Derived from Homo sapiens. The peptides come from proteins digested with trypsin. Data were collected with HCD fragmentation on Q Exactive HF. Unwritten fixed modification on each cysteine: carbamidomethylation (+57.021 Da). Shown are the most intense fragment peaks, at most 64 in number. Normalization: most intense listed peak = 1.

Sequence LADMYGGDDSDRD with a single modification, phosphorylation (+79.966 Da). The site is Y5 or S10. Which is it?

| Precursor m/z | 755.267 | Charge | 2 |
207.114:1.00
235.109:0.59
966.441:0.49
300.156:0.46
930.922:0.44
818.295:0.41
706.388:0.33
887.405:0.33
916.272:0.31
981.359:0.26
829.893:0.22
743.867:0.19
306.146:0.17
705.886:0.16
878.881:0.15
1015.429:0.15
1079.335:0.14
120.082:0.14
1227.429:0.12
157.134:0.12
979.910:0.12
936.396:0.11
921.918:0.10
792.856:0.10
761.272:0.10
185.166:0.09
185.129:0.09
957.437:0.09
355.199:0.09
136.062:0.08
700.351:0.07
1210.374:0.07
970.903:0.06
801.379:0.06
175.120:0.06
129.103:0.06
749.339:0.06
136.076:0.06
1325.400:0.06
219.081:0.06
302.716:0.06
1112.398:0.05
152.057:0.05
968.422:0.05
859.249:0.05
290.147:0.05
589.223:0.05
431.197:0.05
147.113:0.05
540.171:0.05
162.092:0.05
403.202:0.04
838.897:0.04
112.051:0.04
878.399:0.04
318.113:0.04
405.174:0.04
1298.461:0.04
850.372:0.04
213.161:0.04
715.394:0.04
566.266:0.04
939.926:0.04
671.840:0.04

Putting the modification on S10 matches y7 at 859.249 and y8 at 916.272; putting it on Y5 does not. Site = S10; peptide = LADMYGGDDS[Phospho]DRD.

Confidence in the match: firm, 99%
Fragment ions: immonium Y at 136.076, a2 at 157.134, b2 at 185.129, y2 at 290.147, b3 at 300.156, internal ADM at 318.113, a4 at 403.202, y3 at 405.174, b4 at 431.197, y9++ at 540.171, y5-H3PO4 at 589.223, y7-H3PO4 at 761.272, y8-H3PO4 at 818.295, y7 at 859.249, y8 at 916.272, y9-H3PO4 at 981.359, y9 at 1079.335, y10-H3PO4 at 1112.398, y10 at 1210.374, y11-H3PO4 at 1227.429, y12-H3PO4 at 1298.461, y11 at 1325.400